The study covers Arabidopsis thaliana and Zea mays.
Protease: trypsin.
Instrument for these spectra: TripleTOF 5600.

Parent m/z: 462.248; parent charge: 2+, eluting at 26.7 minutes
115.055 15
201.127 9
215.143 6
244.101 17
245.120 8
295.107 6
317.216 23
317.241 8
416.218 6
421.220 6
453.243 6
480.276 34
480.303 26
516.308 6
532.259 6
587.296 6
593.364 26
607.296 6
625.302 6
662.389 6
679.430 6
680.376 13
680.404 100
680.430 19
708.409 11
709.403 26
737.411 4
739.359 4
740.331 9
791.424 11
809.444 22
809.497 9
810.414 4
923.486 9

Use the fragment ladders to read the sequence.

Precursor: m/z 462.248; charge: 2+; neutral mass: 922.481 Da.

The y-ion series, read from the C-terminus, with a start of 19.018 (water plus a proton):
y(n) 317.216: +298.198 = residues left unassigned
y(n) 480.276: +163.060 = Y
y(n) 593.364: +113.088 = L/I
y(n) 680.404: +87.040 = S
y(n) 809.444: +129.040 = E
Intact peptide (MH+) less the final y ion: 114.04 = possibly N, or G + G

b ions: N-terminus first, starting mass one proton (1.007):
b(n) 244.101: +243.094 = a gap that may be D + Q, or E + N, or G + W (this step gives no order)
b(n) 607.296: +363.195 = residues left unassigned
Subtract the last b ion from the whole peptide (MH+, less water): 298.18 = residues left unassigned

These singly charged ions give only part of the sequence: {114.04}ESLY{298.198}. Leu and Ile weigh the same, so both are written L.

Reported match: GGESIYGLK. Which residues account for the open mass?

GG accounts for the 114.04 gap (calc. 114.043).
GLK accounts for the 298.198 gap (calc. 298.200).
The peptide's calculated mass is 922.476 Da.

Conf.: confident, 99%
Peaks accounted for: {"int. SI": 201.127, "b3": 244.101, "y3": 317.216, "p-H2O^2+": 453.243, "y4": 480.276, "y5": 593.364, "b6": 607.296, "y6-H2O": 662.389, "y6": 680.404, "y7-H2O": 791.424, "y7": 809.444, "p": 923.486}